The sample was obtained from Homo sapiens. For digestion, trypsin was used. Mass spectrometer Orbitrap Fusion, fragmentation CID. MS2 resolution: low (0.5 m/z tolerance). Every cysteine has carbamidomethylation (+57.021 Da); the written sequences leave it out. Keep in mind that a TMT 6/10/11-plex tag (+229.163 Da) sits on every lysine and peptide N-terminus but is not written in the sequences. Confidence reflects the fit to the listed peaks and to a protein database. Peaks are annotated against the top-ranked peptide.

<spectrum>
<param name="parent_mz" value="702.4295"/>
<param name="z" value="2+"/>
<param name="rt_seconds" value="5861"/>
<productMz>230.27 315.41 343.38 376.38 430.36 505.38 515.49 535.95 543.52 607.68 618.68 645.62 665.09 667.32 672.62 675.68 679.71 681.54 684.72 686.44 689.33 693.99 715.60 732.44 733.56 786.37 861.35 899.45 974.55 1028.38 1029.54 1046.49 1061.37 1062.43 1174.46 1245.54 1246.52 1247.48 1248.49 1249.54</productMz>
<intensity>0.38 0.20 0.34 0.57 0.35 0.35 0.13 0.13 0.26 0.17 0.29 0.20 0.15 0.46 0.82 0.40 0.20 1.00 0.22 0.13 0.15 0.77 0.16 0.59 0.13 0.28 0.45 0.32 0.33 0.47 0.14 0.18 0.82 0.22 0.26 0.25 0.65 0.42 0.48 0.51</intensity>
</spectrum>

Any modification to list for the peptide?
No modifications to list.

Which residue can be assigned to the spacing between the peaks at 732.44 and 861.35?
The residue matching the gap of 128.91 is glutamate (E), residue mass 129.04.

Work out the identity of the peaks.
376.38 -> y1, 505.38 -> y2, 618.68 -> y3, 732.44 -> y4, 861.35 -> y5, 974.55 -> y6, 1061.37 -> y7, 343.38 -> b1, 430.36 -> b2, 543.52 -> b3, 672.62 -> b4, 786.37 -> b5, 899.45 -> b6, 1028.38 -> b7, 315.41 -> a1, 515.49 -> a3, 733.56 -> y4 iso1, 1029.54 -> b7 iso1, 1062.43 -> y7 iso1

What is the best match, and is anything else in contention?
LSLENLEK
Reliability: high

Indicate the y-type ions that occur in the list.
y1, y2, y3, y4, y5, y6 and y7.

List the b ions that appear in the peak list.
b1, b2, b3, b4, b5, b6 and b7.

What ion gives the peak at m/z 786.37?
Peak at m/z 786.37, assigned b5: the first 5 residues (LSLEN), charge 1+.